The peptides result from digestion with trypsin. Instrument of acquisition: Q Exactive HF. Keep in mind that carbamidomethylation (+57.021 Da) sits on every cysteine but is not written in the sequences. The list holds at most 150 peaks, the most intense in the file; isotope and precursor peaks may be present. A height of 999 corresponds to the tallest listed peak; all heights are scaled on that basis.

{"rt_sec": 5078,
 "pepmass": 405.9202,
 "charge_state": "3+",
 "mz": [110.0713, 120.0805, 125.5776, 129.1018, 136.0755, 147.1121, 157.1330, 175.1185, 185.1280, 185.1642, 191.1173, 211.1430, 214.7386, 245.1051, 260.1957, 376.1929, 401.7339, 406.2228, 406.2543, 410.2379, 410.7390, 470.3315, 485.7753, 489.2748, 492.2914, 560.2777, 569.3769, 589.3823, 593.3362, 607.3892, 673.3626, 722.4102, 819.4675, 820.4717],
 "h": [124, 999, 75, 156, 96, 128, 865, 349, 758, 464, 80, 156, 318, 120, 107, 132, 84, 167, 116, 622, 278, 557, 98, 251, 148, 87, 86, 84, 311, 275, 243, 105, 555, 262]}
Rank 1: LAIVPDHPLLK
Confidence: 99%
Modified residues: none
Molecular formula: C58H98N14O14
Monoisotopic mass: 1214.7387 Da
Mass error: +0.1 ppm
Matched intensity: 57%
Measured neutral mass: 1214.739 Da
Stretches of unproven order: L1-A2, I3-V4, P8-L9
Ion assignments: 157.1330 (a2) | 185.1280 (b2) | 410.2379 (y7^2) | 470.3315 (y4) | 819.4675 (y7) | 410.7390 (y7^2+i) | 607.3892 (y5) | 820.4717 (y7+i) | 673.3626 (PDHPLL internal) | 129.1018 (y1-H2O) | 211.1430 (PL internal) | 147.1121 (y1) | 110.0713 (immonium H) | 260.1957 (y2) | 722.4102 (y6) | 560.2777 (PDHPL internal)